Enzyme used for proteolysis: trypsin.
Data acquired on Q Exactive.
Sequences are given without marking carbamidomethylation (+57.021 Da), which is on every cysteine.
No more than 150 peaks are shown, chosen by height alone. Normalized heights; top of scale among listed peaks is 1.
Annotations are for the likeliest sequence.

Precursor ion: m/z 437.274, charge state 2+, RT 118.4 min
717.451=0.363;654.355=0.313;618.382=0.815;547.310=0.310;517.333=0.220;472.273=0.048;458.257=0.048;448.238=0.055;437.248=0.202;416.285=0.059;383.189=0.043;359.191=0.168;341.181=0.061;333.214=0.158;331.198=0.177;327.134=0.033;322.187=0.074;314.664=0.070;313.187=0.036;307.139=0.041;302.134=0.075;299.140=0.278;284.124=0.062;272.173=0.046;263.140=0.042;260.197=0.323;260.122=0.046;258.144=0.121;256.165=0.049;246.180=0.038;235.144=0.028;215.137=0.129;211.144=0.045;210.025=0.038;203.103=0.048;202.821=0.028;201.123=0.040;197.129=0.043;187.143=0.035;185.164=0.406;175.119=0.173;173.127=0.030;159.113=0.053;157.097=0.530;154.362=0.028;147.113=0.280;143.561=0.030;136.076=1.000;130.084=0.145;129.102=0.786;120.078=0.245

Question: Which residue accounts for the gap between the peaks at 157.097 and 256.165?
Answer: The gap equals 99.068 and corresponds to valine (V), which has a residue mass of 99.068.

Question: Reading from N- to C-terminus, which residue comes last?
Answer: It is lysine (K).

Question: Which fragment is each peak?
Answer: a1 at 129.102; y1-NH3 at 130.084; y1 at 147.113; b1 at 157.097; VT-CO internal at 173.127; VT internal at 201.123; TT internal at 203.103; b2 at 256.165; TGV internal at 258.144; TTG internal at 260.122; y2 at 260.197; VTTG internal at 359.191; y4 at 416.285; b4 at 458.257; y5 at 517.333; y6 at 618.382; y7 at 717.451

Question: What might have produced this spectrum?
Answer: [Carbamyl]-LVTTGVLK (probable, 90%)

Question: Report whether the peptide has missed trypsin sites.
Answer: No, none.

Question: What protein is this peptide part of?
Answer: Histone H1.0 (H1-0, P07305), residues 75 to 82.

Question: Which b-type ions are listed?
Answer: b1, b2 and b4.